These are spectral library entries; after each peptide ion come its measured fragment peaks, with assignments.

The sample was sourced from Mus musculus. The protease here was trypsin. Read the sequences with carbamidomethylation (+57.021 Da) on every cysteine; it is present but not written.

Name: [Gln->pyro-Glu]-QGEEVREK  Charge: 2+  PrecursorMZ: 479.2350
102.0554|194 <E immonium>;
110.0715|159;
120.0800|69;
129.1023|1000 <y(1)-H2O>;
130.0493|55;
130.0861|208 <y(1)-NH3>;
136.0745|86;
141.0645|48 <a(2)>;
147.1128|231 <y(1)>;
169.0594|80 <b(2)>;
175.1195|109;
197.1628|84;
226.1520|48;
241.0788|97;
244.1646|53;
270.1057|67 <a(3)>;
272.1689|59;
298.0999|100 <b(3)>;
301.1870|164;
367.6584|49;
386.1992|56 <y(6)-H2O^2+>;
409.1307|48 <b(4)-H2O>;
414.6983|75;
415.2301|56 <y(3)-NH3>;
427.1411|76 <b(4)>;
432.2582|153 <y(3)>;
470.2273|135 <parent-H2O^2+>;
470.7734|53;
517.2649|74;
531.3242|167 <y(4)>;
603.2417|62;
642.3499|82 <y(5)-H2O>;
660.3601|133 <y(5)>;
682.3096|48 <b(6)>;
699.3702|53;
716.3943|477;
717.3846|55;
811.3416|71 <b(7)>;
829.4911|275;
860.3772|57
Posterior probability: 99%

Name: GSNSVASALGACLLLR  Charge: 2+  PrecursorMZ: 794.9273
110.0715|139;
120.0809|200;
129.1022|158;
130.0862|62;
136.0757|153;
147.1125|82;
171.1126|93 <internal VA>;
175.1190|256 <y(1)>;
184.0716|100 <internal SN-H2O>;
187.1437|118;
199.1073|66;
202.0820|93 <internal SN>;
209.0917|69;
215.1381|67;
229.0928|111;
268.1304|80;
288.2018|102 <y(2)>;
301.1132|72;
301.1516|60 <internal NSV>;
328.1246|299 <b(4)-H2O>;
344.1195|195;
346.1340|162 <b(4)>;
382.1730|97;
399.2017|93;
400.1785|86;
410.1669|76;
417.2092|62;
427.1926|163 <b(5)-H2O>;
498.2334|59 <b(6)-H2O>;
674.4081|99 <y(5)>;
745.4399|111 <y(6)>;
802.4597|723 <y(7)>;
915.5435|490 <y(8)>;
930.4867|210;
986.5820|277 <y(9)>;
1073.6118|575 <y(10)>;
1077.5612|134;
1115.5432|189;
1144.6501|1000 <y(11)>;
1243.7147|136 <y(12)>
Posterior probability: 99%

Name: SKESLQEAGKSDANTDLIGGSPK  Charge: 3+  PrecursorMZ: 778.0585
129.1023|1000 <y(1)-H2O>;
175.1188|113;
185.1648|163;
186.1235|68 <internal GK>;
198.1224|68 <b(2)-H2O>;
213.1595|76;
216.1342|261 <b(2)>;
226.1543|70 <y(2)-H2O>;
244.1648|288 <y(2)>;
327.1660|82 <b(3)-H2O>;
345.1771|135 <b(3)>;
391.2062|97;
445.2413|236 <y(5)>;
545.2931|77 <b(5)>;
558.3263|110 <y(6)>;
657.3337|174;
663.4070|122;
671.4079|165 <y(7)>;
707.3181|85;
730.3691|88 <y(15)^2+>;
749.0412|64;
760.3544|73;
765.8945|134 <y(16)^2+>;
766.3832|67;
772.0553|171 <parent-H2O^3+>;
786.4357|92 <y(8)>;
830.4241|91 <y(17)^2+>;
831.3842|76 <b(16)^2+>;
885.9279|103 <y(18)-NH3^2+>;
887.4799|84 <y(9)>;
894.4406|128 <y(18)^2+>;
950.9806|89 <y(19)^2+>;
994.5039|200 <y(20)^2+>;
1001.5317|124 <y(10)>;
1050.0132|85 <y(21)-H2O^2+>;
1059.0216|345 <y(21)^2+>;
1072.5583|116 <y(11)>;
1187.5887|65 <y(12)>;
1274.6241|165 <y(13)>;
1459.7206|60 <y(15)>
Posterior probability: 99%

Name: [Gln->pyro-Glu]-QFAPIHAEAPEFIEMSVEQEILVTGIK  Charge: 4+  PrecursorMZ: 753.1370
101.0711|102 <Q immonium>;
102.0552|190 <E immonium>;
110.0712|111 <H immonium>;
120.0809|1000 <F immonium>;
129.1023|182 <y(1)-H2O>;
130.0862|92 <y(1)-NH3>;
136.0755|139;
147.1129|195 <y(1)>;
159.0912|109;
199.1808|90;
227.1021|198 <internal PE>;
233.1646|88 <internal FI-CO>;
240.0974|155 <internal EQ-H2O>;
243.1334|161 <internal IE>;
251.1507|144 <internal IH>;
258.1069|110 <internal EQ>;
261.1602|92 <internal FI>;
317.2177|142 <y(3)>;
358.1601|120;
369.1397|97;
374.1703|125 <internal PEF>;
418.2649|442 <y(4)>;
517.3334|395 <y(5)>;
619.3119|86;
630.4176|590 <y(6)>;
677.3398|132 <b(6)>;
743.5001|319 <y(7)>;
748.3684|133 <b(7)>;
872.5487|293 <y(8)>;
877.4106|324 <b(8)>;
948.4563|817 <b(9)>;
961.5144|106;
962.5231|154;
1000.6004|221 <y(9)>;
1001.6162|101;
1041.5424|130;
1129.6486|182 <y(10)>;
1174.5520|437 <b(11)>;
1321.6219|316 <b(12)>;
1435.7002|86
Posterior probability: 99%

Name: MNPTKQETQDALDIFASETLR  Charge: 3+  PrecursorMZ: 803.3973
101.0716|55 <Q immonium>;
104.0532|347 <M immonium>;
110.0716|62;
120.0808|151 <F immonium>;
129.1022|156;
136.0759|68;
175.1190|166 <y(1)>;
201.0688|154;
201.1224|75 <internal LD-CO>;
218.0958|58 <a(2)>;
229.0644|123 <b(2)-NH3>;
229.1171|65 <internal LD>;
246.0903|450 <b(2)>;
261.1590|49 <internal IF>;
288.2043|55 <y(2)>;
300.1577|68 <internal DAL>;
327.2036|96 <internal PTK>;
389.2510|93 <y(3)>;
415.1836|56 <internal DALD>;
464.7220|151;
500.2383|78;
518.2976|71 <y(4)>;
587.2618|69 <b(10)^2+>;
605.3274|379 <y(5)>;
614.2934|290;
622.7827|62 <b(11)^2+>;
676.3618|581 <y(6)>;
736.8382|83 <b(13)^2+>;
823.4295|1000 <y(7)>;
825.4454|55;
928.4330|146;
936.5126|348 <y(8)>;
999.4716|148;
1051.5396|557 <y(9)>;
1082.0514|113 <y(19)^2+>;
1164.6250|183 <y(10)>;
1227.5831|168;
1235.6597|70 <y(11)>;
1350.6927|62 <y(12)>;
1472.6775|68 <b(13)>
Posterior probability: 99%